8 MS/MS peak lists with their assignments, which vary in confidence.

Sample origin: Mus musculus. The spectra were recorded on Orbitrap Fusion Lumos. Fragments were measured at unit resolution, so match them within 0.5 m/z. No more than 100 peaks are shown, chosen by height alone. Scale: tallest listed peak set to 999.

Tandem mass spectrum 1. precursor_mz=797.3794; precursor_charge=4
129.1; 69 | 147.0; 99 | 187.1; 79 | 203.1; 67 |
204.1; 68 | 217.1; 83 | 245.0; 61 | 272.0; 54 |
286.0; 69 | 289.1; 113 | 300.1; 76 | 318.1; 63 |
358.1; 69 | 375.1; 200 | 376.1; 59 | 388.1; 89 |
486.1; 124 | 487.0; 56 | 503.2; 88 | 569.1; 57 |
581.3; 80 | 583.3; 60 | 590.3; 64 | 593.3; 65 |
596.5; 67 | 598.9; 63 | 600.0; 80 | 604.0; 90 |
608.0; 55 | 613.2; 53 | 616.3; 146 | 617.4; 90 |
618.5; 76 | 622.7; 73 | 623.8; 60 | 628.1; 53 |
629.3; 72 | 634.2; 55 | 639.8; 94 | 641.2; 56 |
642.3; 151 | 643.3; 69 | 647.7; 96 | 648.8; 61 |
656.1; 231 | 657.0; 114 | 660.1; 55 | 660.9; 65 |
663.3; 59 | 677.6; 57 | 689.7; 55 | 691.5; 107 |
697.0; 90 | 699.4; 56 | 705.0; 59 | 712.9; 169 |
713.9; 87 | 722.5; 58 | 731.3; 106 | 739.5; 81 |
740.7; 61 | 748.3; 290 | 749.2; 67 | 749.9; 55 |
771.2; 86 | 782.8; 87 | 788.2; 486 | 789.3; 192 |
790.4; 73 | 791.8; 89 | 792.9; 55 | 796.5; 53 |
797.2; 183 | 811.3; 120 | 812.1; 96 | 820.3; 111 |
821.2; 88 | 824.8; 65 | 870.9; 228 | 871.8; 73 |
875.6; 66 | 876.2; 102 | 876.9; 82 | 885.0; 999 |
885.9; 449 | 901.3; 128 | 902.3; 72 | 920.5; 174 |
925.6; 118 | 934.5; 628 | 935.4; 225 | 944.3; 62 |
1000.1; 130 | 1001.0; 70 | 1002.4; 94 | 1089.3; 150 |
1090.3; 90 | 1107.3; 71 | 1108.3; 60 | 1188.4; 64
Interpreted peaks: none made
Peptide candidates: unassigned

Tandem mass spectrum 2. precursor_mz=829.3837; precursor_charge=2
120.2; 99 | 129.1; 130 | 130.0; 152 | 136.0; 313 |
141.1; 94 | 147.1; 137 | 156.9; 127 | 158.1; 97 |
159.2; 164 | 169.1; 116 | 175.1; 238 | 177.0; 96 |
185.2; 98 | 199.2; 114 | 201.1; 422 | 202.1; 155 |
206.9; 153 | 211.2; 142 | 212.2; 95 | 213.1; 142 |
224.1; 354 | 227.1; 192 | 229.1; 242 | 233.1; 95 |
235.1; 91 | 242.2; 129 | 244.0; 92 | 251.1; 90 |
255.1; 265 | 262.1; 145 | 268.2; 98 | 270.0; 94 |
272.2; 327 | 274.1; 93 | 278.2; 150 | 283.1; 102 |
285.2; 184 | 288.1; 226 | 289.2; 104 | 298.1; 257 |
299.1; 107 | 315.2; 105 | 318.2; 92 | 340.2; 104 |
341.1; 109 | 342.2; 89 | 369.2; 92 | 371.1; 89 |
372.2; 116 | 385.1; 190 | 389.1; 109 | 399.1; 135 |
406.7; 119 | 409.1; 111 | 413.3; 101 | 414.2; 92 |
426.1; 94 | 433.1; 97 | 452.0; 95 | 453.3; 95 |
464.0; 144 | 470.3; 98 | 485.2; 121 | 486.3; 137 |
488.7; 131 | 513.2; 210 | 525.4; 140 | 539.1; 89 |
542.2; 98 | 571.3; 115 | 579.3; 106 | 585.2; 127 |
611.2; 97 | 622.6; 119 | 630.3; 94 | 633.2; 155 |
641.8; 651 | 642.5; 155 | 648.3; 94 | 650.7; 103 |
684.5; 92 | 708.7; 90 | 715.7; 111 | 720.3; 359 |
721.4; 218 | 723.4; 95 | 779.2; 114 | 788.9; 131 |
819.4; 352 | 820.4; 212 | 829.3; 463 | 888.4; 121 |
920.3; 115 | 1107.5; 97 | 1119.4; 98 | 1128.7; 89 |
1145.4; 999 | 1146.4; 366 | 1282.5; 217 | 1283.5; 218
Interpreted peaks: y1 at 175.1, y2 at 262.1, y5 at 513.2, b2 at 229.1, b3 at 385.1, b5 at 585.2, b8 at 920.3, b10 at 1145.4, a2 at 201.1, a4 at 486.3, y9^2 or y10-H3PO4^2 at 488.7, b10+i at 1146.4
Peptide candidates:
* NNREAPGT[+79.9663]PQPPGSR (fairly high)

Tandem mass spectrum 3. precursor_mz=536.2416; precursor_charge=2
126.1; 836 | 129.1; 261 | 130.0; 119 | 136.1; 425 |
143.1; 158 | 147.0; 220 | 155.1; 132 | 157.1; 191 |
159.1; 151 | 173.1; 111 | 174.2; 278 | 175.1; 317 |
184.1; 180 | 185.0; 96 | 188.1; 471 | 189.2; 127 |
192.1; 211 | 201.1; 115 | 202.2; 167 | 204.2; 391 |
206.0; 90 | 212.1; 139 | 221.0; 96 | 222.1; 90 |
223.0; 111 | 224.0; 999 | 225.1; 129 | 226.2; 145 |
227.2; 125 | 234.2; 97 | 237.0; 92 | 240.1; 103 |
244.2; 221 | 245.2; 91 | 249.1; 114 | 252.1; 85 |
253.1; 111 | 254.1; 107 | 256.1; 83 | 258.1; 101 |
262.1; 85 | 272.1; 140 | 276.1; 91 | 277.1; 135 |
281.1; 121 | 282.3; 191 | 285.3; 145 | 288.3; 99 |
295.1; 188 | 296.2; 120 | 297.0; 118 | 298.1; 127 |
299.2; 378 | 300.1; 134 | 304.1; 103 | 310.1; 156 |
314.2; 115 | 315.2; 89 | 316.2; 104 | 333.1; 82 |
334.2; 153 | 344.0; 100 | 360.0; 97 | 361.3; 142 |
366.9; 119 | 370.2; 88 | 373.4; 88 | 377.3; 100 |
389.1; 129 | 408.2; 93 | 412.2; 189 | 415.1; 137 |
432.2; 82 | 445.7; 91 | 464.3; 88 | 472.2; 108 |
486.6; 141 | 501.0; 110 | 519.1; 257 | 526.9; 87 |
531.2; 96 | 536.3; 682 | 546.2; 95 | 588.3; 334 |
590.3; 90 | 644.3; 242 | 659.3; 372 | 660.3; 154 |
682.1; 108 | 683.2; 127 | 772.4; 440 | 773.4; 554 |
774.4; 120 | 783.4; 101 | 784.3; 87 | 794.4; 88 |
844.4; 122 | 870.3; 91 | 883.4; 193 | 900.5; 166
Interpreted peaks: none made
Peptide candidates: no peptide assigned

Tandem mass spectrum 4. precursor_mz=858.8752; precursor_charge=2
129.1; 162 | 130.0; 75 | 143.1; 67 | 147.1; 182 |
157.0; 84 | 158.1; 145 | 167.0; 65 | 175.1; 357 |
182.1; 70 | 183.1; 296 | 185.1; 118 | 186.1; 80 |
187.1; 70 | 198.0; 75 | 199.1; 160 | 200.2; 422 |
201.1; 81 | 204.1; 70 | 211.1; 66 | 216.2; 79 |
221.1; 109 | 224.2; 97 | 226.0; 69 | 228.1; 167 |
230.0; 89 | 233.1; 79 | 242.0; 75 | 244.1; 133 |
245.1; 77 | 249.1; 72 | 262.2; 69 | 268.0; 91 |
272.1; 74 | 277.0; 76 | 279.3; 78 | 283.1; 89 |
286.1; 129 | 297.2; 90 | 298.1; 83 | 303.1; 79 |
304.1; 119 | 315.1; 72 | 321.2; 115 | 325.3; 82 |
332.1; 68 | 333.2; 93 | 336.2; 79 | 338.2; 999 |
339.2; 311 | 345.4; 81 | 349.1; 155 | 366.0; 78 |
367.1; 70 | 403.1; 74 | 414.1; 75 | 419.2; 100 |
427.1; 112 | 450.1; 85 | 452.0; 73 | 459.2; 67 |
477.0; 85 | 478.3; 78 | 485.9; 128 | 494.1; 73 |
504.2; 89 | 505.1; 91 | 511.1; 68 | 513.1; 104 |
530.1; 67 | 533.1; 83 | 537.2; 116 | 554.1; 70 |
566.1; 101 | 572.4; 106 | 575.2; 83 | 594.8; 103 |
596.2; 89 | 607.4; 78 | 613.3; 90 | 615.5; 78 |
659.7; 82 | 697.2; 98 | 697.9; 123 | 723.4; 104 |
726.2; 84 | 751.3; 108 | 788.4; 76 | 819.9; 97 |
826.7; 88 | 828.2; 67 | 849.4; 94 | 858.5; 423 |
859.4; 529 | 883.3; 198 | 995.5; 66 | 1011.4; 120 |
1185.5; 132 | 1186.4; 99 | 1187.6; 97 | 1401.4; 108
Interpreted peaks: none made
Peptide candidates: no reliable match

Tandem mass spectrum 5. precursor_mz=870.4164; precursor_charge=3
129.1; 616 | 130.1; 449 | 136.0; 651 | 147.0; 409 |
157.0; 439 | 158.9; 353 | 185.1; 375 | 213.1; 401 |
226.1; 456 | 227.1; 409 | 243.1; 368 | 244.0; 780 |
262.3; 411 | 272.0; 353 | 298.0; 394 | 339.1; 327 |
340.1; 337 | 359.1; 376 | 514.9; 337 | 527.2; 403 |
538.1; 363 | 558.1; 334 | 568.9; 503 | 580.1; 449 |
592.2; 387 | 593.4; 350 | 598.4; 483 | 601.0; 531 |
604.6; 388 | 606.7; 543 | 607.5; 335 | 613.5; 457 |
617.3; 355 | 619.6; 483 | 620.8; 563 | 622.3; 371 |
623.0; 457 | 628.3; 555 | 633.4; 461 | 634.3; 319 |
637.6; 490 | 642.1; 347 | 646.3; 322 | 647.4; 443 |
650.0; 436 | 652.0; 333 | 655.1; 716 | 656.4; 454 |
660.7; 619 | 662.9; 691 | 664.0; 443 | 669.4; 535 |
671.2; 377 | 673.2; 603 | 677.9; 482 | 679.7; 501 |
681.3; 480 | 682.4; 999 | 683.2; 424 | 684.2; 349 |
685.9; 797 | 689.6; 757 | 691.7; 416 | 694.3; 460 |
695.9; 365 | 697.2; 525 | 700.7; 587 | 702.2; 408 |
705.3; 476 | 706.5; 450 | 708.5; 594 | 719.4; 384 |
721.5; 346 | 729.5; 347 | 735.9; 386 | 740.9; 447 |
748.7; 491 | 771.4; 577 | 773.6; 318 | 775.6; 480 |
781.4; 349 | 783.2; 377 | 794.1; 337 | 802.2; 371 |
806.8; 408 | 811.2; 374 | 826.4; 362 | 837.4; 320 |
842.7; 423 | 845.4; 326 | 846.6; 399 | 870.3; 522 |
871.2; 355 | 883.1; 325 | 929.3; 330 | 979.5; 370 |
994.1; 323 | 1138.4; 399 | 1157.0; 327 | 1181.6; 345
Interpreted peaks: none made
Peptide candidates: unassigned

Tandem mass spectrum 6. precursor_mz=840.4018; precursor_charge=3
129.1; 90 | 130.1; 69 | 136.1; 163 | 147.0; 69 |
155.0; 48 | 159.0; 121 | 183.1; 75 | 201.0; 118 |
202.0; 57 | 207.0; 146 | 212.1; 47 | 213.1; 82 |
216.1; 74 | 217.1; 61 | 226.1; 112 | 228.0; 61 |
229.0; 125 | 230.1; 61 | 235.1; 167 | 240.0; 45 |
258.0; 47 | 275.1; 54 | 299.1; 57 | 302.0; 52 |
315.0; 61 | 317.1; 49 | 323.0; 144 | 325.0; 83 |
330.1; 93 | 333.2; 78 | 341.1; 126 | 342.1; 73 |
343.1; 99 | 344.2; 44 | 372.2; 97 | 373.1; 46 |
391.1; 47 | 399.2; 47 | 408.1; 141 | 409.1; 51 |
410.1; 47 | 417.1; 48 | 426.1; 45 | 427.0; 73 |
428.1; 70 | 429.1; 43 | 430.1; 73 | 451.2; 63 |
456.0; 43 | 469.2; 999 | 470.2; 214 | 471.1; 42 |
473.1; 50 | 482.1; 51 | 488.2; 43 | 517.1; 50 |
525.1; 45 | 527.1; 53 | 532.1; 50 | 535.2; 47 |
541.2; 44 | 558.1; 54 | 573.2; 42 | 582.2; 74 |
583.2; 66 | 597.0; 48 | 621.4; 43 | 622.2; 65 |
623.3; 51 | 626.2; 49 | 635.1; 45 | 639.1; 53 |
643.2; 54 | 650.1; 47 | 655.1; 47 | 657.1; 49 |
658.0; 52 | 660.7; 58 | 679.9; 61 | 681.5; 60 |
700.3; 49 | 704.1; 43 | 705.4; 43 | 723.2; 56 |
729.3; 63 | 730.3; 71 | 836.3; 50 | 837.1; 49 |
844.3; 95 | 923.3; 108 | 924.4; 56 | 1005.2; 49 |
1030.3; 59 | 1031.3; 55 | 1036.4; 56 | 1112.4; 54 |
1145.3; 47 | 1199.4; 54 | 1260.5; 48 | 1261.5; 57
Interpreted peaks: none made
Peptide candidates: no peptide assigned

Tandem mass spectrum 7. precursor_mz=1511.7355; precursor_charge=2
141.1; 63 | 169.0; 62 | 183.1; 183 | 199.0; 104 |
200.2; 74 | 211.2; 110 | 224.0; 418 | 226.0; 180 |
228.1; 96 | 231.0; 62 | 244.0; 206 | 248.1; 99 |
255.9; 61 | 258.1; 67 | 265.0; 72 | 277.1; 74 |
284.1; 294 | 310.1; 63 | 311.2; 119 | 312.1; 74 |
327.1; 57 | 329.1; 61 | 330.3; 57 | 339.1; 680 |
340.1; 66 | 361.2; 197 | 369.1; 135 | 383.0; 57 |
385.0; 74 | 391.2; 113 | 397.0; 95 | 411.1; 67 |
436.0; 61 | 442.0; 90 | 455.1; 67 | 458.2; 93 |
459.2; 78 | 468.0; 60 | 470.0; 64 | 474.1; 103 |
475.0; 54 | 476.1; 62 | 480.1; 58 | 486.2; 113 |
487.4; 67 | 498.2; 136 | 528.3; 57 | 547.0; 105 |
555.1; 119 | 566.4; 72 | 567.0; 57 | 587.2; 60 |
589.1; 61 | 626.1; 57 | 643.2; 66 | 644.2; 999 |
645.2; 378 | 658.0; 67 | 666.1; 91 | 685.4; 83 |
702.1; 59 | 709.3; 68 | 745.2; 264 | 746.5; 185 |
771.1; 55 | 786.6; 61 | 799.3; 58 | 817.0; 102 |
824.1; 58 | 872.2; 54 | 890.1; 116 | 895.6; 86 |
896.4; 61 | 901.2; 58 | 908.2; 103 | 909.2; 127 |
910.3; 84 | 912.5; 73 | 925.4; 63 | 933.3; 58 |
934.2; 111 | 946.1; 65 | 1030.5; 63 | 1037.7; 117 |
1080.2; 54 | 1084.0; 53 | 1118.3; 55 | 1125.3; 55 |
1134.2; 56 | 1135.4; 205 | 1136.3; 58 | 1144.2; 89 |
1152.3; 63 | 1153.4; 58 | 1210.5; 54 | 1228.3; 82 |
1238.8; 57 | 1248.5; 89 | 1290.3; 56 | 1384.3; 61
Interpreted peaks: y2 at 248.1, y3 at 361.2, y4 at 476.1, y5 at 547.0, y6 at 644.2, y7 at 745.2, y8 at 908.2, y10 at 1135.4, y11 at 1248.5, b2 at 258.1, b6 at 709.3, y2-NH3 at 231.0, y4-H2O at 458.2, y10-NH3 at 1118.3, b3-NH3 at 369.1, b15-H3PO4^2 at 895.6, y6+i at 645.2, y10+i at 1136.3
Peptide candidates:
* KEKIPLQFS[+79.9663]EDCLYLNIYTPADLTK (medium)
* KEKIPLQFSEDCLY[+79.9663]LNIYTPADLTK (very low)

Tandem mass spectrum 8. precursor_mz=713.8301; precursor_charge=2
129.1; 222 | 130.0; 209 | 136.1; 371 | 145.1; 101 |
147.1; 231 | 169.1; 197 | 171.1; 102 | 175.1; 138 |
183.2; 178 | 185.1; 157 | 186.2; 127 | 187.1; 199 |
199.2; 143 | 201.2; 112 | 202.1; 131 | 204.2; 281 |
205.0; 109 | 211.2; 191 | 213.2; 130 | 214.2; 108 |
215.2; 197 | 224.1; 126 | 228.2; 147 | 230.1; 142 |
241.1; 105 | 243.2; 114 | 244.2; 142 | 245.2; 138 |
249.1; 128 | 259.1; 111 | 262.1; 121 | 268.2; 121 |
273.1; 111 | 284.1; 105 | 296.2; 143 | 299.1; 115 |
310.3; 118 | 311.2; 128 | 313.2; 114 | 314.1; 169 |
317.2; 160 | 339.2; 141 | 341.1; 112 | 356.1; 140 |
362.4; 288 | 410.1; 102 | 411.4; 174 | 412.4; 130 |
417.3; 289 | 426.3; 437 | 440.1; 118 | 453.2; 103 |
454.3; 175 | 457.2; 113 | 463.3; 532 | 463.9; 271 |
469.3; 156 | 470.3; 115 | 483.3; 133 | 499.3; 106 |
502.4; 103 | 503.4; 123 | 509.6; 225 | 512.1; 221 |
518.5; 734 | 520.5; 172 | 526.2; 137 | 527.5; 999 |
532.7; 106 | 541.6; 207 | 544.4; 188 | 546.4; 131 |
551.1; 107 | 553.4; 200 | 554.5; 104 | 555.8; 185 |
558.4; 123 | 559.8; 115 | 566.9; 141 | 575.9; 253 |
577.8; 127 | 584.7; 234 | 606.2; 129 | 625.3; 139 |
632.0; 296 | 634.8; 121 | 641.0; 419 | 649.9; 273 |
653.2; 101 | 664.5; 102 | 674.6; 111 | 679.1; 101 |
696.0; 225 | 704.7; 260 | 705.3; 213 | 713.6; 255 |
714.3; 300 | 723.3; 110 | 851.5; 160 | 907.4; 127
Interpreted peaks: y1 at 147.1, y2 at 204.2, y4 at 362.4, y6 at 606.2, y7 at 705.3, b2-NH3 at 199.2, b3-H2O at 313.2, b3-NH3 at 314.1
Peptide candidates:
* KSDY[+79.9663]FVPFSAGK picked at isotope +1 (low)
* KS[+79.9663]DYFVPFSAGK picked at isotope +1 (low)